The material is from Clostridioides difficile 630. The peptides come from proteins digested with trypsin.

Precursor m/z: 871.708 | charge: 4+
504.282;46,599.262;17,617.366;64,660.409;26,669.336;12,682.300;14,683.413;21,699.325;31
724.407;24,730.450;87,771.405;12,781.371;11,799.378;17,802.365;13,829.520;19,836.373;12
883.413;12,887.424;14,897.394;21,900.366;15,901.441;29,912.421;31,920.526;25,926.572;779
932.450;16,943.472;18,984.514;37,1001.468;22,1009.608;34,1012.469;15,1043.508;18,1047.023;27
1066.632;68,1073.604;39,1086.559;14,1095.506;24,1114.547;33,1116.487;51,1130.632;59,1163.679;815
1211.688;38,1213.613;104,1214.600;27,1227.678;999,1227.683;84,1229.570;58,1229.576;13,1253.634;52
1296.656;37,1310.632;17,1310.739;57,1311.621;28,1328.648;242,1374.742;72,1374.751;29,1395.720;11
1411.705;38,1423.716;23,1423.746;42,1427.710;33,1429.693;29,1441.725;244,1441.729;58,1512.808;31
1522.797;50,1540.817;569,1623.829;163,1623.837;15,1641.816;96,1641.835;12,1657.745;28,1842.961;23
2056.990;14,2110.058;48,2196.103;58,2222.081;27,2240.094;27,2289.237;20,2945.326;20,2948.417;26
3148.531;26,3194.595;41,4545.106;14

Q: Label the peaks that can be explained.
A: {"504.282": "y4", "617.366": "y5", "730.450": "y6", "829.520": "y7", "926.572": "y8", "1073.604": "y9", "1130.632": "y10", "1227.683": "y11", "1374.751": "y12", "1842.961": "y16", "943.472": "b9", "1214.600": "b11", "1328.648": "b12", "1441.729": "b13", "1641.835": "b15", "2110.058": "b19", "1009.608": "y9-CH4SO", "1066.632": "y10-CH4SO", "1163.679": "y11-CH4SO", "1310.632": "b12-H2O", "1311.621": "b12-NH3", "1423.716": "b13-H2O", "1522.797": "b14-H2O", "1623.837": "b15-H2O", "1047.023": "b19-NH3++", "2240.094": "b20-NH3", "683.413": "internal PVILPY"}

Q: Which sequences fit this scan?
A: {"IVDALQTSDRDNIVTPANWFPGM[Oxidation]PVILPYPK": 0.99}

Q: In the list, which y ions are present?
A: y4, y5, y6, y7, y8, y9, y10, y11, y12 and y16.

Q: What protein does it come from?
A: Peroxiredoxin (cotE, Q18BV5), residues 157 to 187.

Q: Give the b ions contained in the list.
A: b9, b11, b12, b13, b15 and b19.

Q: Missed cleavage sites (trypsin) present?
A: The number of missed sites is 1: after R10.